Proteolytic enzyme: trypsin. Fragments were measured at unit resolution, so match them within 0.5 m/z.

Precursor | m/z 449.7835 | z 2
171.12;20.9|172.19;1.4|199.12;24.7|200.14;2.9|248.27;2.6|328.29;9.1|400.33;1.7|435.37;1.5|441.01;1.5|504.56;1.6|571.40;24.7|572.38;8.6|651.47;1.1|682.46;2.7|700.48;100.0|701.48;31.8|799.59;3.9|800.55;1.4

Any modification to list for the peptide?
Modifications to report: none.

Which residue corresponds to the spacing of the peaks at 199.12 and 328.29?
The step is 129.17; glutamate (E) has residue mass 129.04 and matches it.

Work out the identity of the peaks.
248.27 y2, 571.40 y5, 700.48 y6, 799.59 y7, 199.12 b2, 328.29 b3, 651.47 b6, 682.46 y6-18, 171.12 a2, 572.38 y5 isotope, 701.48 y6 isotope, 800.55 y7 isotope

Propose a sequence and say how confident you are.
VVEPLITK
ID confidence: 0.99

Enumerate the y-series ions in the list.
y2, y5, y6 and y7.

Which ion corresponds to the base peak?
Identity of m/z 700.48: y6 - the last 6 residues (EPLITK), charge 1+.

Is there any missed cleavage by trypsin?
Zero missed sites.

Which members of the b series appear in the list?
b2, b3 and b6.